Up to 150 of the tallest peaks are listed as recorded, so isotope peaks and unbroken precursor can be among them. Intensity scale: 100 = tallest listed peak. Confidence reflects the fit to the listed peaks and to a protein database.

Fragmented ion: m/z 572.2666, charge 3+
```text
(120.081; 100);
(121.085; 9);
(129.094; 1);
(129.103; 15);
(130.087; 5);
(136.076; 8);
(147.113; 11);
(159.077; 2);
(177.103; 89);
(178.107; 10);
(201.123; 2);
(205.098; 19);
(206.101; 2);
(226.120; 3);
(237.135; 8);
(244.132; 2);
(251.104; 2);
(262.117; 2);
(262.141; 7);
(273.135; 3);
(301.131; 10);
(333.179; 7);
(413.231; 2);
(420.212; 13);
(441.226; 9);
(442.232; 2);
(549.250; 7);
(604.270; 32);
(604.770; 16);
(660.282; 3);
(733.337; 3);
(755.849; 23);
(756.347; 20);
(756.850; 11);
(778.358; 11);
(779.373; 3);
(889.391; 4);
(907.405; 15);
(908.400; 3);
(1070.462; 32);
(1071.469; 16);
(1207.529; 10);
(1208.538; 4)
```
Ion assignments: 120.081: imm. F, 121.085: imm. F 13C, 129.103: y1-18, 130.087: y1-17, 136.076: imm. Y, 147.113: y1, 159.077: SA internal, 177.103: a2, 178.107: a2 13C, 205.098: b2, 206.101: b2 13C, 237.135: VH internal, 244.132: y2-18, 262.117: b3, 262.141: y2, 273.135: HY-28 internal, 301.131: HY internal, 333.179: y3, 420.212: y4, 441.226: GFVH internal, 442.232: GFVH internal 13C, 549.250: y5, 604.270: y10^2+, 604.770: y10^2+ 13C, 660.282: y6-17, 755.849: y13^2+, 756.347: y13^2+ 13C, 756.850: y13^2+ 13C2, 778.358: y7, 889.391: y8-18, 907.405: y8, 1070.462: y9, 1071.469: y9 13C, 1207.529: y10, 1208.538: y10 13C
Likeliest peptide: GFGFVHYETQESADK (99%)
Elemental formula: C77H107N19O26
Monoisotopic mass: 1713.7635 Da
Precursor error: +8.4 ppm
Share of listed intensity explained: 96%
Cleavages seen: 11 of 14
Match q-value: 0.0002
Species: Dictyostelium discoideum
Stretches of unproven order: G1-F2, F4-V5, T9-Q10

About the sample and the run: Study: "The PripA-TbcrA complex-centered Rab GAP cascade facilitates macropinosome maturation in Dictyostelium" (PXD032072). Taxon: Dictyostelium discoideum. Anti-GFP immunoprecipitation from cell lysates, SDS-PAGE, lane cut into three slices, in-gel trypsin digestion; Easy-nLC1000 C18 120 min gradient, Q Exactive top-15 DDA HCD. Protease for the digest: trypsin. Fragment spectra were generated by HCD and measured on Q Exactive.